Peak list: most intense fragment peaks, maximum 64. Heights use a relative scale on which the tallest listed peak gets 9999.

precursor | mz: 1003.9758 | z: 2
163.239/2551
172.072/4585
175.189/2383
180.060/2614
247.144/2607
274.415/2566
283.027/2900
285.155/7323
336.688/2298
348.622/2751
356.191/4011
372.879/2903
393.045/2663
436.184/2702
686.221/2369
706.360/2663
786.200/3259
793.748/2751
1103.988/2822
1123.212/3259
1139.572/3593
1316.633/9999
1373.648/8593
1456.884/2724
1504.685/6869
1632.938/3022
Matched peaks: 1316.633 (y(12)) | 1373.648 (y(13)) | 1504.685 (y(14)) | 172.072 (b(2)) | 285.155 (b(3)) | 356.191 (b(4))
First choice: NGIAFMGPPSQAMWSLGDK [probable]
Monoisotopic mass: 2005.9390 Da; Mass error: -1.0 ppm; Share of listed intensity explained: 43%; Bonds covered: 6 of 18; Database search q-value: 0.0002; Protein: acetyl-CoA carboxylase (ACACA, A0A671UZ66); Protein's organism: Sparus aurata

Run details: Species sampled: Sparus aurata. Peptides were produced with trypsin as the protease. The instrument used was Q Exactive.